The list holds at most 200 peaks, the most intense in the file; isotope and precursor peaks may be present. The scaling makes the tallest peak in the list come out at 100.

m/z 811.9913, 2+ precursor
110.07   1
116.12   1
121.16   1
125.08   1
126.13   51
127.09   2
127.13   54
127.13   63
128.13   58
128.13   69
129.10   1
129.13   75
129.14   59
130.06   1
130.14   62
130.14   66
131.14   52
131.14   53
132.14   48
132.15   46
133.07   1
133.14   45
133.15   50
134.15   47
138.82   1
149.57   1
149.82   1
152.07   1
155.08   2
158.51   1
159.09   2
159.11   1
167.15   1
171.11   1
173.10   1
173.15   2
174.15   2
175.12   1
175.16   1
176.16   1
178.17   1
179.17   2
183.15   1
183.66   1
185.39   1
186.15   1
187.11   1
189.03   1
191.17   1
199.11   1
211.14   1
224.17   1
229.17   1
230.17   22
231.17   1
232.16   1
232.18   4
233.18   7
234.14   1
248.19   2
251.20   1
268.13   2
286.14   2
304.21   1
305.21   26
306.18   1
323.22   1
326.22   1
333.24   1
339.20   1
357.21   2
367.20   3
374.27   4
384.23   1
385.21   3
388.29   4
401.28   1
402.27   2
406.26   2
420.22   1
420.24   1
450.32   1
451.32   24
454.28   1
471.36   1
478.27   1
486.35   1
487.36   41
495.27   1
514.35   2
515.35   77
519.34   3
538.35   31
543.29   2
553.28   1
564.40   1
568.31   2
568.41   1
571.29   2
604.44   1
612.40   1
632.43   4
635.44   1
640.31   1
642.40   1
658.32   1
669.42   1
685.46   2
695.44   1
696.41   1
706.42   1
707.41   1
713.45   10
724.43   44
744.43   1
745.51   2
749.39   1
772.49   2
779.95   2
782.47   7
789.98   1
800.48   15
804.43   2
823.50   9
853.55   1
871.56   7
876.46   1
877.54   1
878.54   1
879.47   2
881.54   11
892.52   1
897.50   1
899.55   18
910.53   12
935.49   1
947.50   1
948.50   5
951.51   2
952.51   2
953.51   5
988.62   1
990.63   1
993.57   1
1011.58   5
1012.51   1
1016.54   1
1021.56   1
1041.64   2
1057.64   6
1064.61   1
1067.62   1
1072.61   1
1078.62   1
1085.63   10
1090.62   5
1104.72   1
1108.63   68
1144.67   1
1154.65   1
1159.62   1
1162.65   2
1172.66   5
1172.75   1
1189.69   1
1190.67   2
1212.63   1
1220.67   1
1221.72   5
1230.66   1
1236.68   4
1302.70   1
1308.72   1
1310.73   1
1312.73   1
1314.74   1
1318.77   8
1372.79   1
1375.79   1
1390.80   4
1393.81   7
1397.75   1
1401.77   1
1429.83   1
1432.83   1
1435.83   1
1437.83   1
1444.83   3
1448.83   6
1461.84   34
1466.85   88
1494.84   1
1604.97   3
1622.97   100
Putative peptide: [+304.2071]-PLPTSVWSK[+304.2071]
Chance of being right: 99%
Modifications: a TMTpro tag on the N-terminus and a TMTpro tag on K9
Chemical formula: C64[13C]14H125N13[15N]4O19
Intensity explained: 83%
Bond coverage: 8 of 8
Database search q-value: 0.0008
Protein match: Titin (TTN, A0A9F5I8Y1)
Protein positions: 19701-19709
Taxon: Python bivittatus
Peak identities: 126.13 reporter, 127.13 reporter, 127.13 reporter, 128.13 reporter, 128.13 reporter, 129.13 reporter, 129.14 reporter, 130.14 reporter, 130.14 reporter, 131.14 reporter, 131.14 reporter, 132.14 reporter, 132.15 reporter, 133.14 reporter, 133.15 reporter, 134.15 reporter, 159.09 Imm-W, 159.11 int SV-CO, 171.11 int PT-CO, 183.15 int LP-CO, 187.11 int SV, 199.11 int PT, 211.14 int LP, 268.13 int PTS-H2O, 286.14 int PTS, 305.21 intact tag, 374.27 a1, 385.21 int PTSV, 402.27 b1, 451.32 y1, 487.36 a2, 515.35 b2, 538.35 y2, 571.29 int PTSVW, 612.40 b3, 658.32 int PTSVWS, 685.46 a4, 695.44 b4-H2O, 706.42 y3-H2O, 707.41 y3-NH3, 713.45 b4, 724.43 y3, 772.49 a5, 782.47 b5-H2O, 800.48 b5, 823.50 y4, 871.56 a6, 881.54 b6-H2O, 892.52 y5-H2O, 899.55 b6, 910.53 y5, 993.57 y6-H2O, 1011.58 y6, 1057.64 a7, 1067.62 b7-H2O, 1085.63 b7, 1090.62 y7-H2O, 1108.63 y7, 1144.67 a8, 1154.65 b8-H2O, 1172.66 b8, 1221.72 y8, 1622.97 parent

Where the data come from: Taxonomy: Python bivittatus. Conditions of this sample: material: heart ventricle tissue; mixed: pooled feeding timepoints (TMT multiplex). Protein cleavage by trypsin. The mass spectrometer used for acquisition was Q Exactive HF-X. Fragment m/z values are singly charged equivalents where a charge could be assigned, and as recorded otherwise.